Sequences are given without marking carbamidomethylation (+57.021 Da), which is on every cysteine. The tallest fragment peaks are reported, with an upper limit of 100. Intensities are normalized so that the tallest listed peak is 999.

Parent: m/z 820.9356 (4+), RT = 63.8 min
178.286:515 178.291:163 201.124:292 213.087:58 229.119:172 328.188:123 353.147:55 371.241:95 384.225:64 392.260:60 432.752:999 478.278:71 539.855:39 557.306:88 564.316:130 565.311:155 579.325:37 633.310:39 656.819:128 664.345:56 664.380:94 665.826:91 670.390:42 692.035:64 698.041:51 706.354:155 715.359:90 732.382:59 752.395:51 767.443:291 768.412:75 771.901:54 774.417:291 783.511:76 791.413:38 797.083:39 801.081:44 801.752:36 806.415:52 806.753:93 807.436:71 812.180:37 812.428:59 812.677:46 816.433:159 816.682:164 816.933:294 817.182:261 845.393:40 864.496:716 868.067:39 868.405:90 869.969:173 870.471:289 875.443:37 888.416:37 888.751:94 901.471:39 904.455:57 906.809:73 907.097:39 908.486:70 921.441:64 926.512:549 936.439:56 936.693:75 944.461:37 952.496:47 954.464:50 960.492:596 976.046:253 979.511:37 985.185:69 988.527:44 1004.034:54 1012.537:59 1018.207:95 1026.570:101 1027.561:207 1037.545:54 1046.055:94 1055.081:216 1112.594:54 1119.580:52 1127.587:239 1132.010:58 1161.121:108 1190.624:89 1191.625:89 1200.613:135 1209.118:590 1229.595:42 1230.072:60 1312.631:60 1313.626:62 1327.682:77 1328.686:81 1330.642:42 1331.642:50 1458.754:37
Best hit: DLVVHPGAGNPDGTVLNALLHYYPPIADVPR (99%)
Theoretical neutral mass: 3279.7040 Da | From protein: Ribosomal large subunit pseudouridine synthase D (rluD, Q8X9F0) | Position in protein: 101-131 | Taxon: Escherichia coli | Residues the ladder does not order: D1-L2, V4-H5, P6-G9, N17-L20, A27-D28, V29-R31
Labelled peaks:
371.241  y3 +VPR
557.306  y5 +AD
670.390  y6 +I
767.443  y7 +P
384.225  y7 2+
864.496  y8 +P
432.752  y8 2+
1027.561  y9 +Y
1190.624  y10 +Y
1327.682  y11 +H
664.345  y11 2+
869.969  y15 2+
926.512  y16 2+ +L
976.046  y17 2+ +V
1026.570  y18 2+ +T
1055.081  y19 2+ +G
1112.594  y20 2+ +D
1161.121  y21 2+ +P
774.417  y21 3+
812.428  y22 3+ +N
985.185  y28 3+
1018.207  y29 3+ +V
229.119  b2 +DL
328.188  b3 +V
564.316  b5 +VH
960.492  b10
1229.595  b13 +PDG
1330.642  b14 +T
665.826  b14 2+
715.359  b15 2+ +V
771.901  b16 2+ +L
1046.055  b21 2+
1127.587  b22 2+ +Y
1209.118  b23 2+ +Y
806.415  b23 3+
1312.631  b14-H2O
1313.626  b14-NH3
656.819  b14-H2O 2+
706.354  b15-H2O 2+
1037.545  b21-NH3 2+
1200.613  b23-NH3 2+
201.124  a2
816.433  p-H2O 4+
816.682  p-NH3 4+
213.087  internal-PD
806.753  b23 3+ 13C
816.933  p-NH3 4+ 13C
817.182  p-NH3 4+ 13C2
870.471  y15 2+ 13C
1191.625  y10 13C
1328.686  y11 13C
1331.642  b14 13C

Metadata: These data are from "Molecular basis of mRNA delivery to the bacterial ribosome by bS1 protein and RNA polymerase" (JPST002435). Species of origin: Escherichia coli. Enzyme used for proteolysis: trypsin. The fragmentation method was HCD, and the measurements were made on Orbitrap Fusion Lumos.